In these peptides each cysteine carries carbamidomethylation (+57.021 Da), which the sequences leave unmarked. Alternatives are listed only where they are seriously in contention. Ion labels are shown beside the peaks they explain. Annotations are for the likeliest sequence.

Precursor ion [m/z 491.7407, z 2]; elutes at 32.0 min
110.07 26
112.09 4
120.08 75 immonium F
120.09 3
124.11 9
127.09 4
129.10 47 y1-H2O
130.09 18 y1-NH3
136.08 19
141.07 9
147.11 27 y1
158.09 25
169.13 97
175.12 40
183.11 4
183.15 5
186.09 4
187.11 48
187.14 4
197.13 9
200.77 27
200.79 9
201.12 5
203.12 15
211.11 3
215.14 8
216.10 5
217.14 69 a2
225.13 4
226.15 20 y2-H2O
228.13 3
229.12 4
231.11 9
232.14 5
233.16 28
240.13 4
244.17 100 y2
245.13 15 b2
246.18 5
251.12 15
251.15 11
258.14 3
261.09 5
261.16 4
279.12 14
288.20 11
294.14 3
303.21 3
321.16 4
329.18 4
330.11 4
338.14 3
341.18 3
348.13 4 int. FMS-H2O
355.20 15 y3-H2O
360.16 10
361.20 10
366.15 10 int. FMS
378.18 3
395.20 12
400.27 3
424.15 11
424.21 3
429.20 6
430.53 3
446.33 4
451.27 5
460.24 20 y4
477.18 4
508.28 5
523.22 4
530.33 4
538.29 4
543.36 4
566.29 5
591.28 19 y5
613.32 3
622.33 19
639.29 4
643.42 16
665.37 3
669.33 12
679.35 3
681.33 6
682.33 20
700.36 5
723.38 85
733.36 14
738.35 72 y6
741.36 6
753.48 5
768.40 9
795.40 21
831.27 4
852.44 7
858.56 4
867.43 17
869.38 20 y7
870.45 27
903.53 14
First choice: IMFMSEPK (prob. 99%)
PTMs: none | Elemental formula: C44H71N9O12S2 | Calculated mass: 981.4664 Da | Matched intensity: 36% | Backbone bonds with an ion: 6 of 7 | Organism: Apis mellifera | Observed mass: 981.467 Da | Order not fixed by the main ion series: S5-E6
Likely co-fragmented peptide: IFTNLYGR [z=2] - y1 175.12, y2 232.14, b2 261.16, y3 395.20, y4 508.28, y5 622.33, y6 723.38, y7 870.45

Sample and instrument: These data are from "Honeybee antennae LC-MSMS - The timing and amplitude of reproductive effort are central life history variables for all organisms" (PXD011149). Sample: Apis mellifera. enzyme=trypsin. What were the spectra measured on? Q Exactive.